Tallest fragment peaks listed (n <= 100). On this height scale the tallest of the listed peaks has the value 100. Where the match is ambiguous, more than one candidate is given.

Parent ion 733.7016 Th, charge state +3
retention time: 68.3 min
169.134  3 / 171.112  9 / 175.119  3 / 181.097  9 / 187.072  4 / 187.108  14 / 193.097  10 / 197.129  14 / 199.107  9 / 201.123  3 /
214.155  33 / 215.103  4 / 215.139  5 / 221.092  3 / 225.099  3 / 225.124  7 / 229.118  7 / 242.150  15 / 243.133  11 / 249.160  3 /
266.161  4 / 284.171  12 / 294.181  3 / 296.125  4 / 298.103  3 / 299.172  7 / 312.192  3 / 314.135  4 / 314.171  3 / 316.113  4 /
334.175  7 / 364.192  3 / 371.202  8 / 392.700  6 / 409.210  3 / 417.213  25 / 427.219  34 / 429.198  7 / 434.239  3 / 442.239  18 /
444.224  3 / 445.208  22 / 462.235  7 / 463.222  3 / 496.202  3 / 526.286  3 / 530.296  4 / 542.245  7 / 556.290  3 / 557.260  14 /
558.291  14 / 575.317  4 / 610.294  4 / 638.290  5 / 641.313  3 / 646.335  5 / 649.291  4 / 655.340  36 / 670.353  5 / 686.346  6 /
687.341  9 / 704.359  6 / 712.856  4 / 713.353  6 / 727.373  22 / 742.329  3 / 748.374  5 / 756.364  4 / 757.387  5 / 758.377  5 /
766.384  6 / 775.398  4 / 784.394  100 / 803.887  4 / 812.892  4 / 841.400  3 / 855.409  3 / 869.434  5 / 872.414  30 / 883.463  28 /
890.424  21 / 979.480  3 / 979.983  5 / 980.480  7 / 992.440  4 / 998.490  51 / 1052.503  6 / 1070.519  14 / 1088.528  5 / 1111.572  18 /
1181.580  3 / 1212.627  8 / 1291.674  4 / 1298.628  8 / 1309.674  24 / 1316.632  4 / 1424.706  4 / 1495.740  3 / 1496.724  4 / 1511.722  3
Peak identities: 284.171 -> y2 +HK; 371.202 -> y3 +S; 442.239 -> y4 +A; 557.260 -> y5 +D; 670.353 -> y6 +I; 727.373 -> y7 +G; 364.192 -> y7^2+; 784.394 -> y8 +G; 392.700 -> y8^2+; 883.463 -> y9 +V; 998.490 -> y10 +D; 1111.572 -> y11 +L; 556.290 -> y11^2+; 1212.627 -> y12 +T; 1309.674 -> y13 +P; 655.340 -> y13^2+; 1424.706 -> y14 +D; 712.856 -> y14^2+; 1495.740 -> y15 +A; 748.374 -> y15^2+; 812.892 -> y16^2+ +E; 869.434 -> y17^2+ +L; 979.480 -> y19^2+ +GY; 242.150 -> b2 +QL; 299.172 -> b3 +G; 462.235 -> b4 +Y; 575.317 -> b5 +L; 704.359 -> b6 +E; 775.398 -> b7 +A; 890.424 -> b8 +D; 1088.528 -> b10 +PT; 1316.632 -> b12 +LD; 266.161 -> y2-18; 766.384 -> y8-18; 980.480 -> y10-18; 1291.674 -> y13-18; 646.335 -> y13-18^2+; 803.887 -> y16-18^2+; 225.124 -> b2-17; 444.224 -> b4-18; 445.208 -> b4-17; 558.291 -> b5-17; 686.346 -> b6-18; 687.341 -> b6-17; 757.387 -> b7-18; 758.377 -> b7-17; 872.414 -> b8-18; 1070.519 -> b10-18; 1298.628 -> b12-18; 1511.722 -> b15-18; 214.155 -> a2; 434.239 -> a4; 171.112 -> internal LG; 181.097 -> internal PT-18; 187.072 -> internal AD; 187.108 -> internal DV-28; 193.097 -> internal GY-28; 197.129 -> internal TL-18; 199.107 -> internal PT; 201.123 -> internal LD-28; 215.103 -> internal DV; 215.139 -> internal TL; 221.092 -> internal GY; 225.099 -> internal SH; 229.118 -> internal LD; 243.133 -> internal LE; 294.181 -> internal PTL-18; 296.125 -> internal DPT-18; 298.103 -> internal EAD-18; 312.192 -> internal PTL; 314.135 -> internal DPT; 314.171 -> internal LEA; 316.113 -> internal EAD; 334.175 -> internal LGY; 427.219 -> internal DPTL; 429.198 -> internal LEAD; 463.222 -> internal GYLE; 526.286 -> internal PTLDV; 713.353 -> y14^2+ isotope; 979.983 -> y19^2+ isotope
Possible peptides:
#1 QLGYLEADPTLDVGGIDASHK	99%
Mods: none
Chemical formula: C96H151N25O34
Theoretical neutral mass: 2198.0855 Da
Share of listed intensity explained: 90%
Bond coverage: 18 of 20
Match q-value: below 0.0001
Species: Paracoccus denitrificans
Observed mass: 2198.083 Da
Residues whose order the peaks leave open: Q1-L2, H20-K21

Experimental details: Species sampled: Paracoccus denitrificans SD1. Proteolytic enzyme: trypsin. The peptide ions were fragmented by HCD; the mass spectrometer was Orbitrap Exploris 480.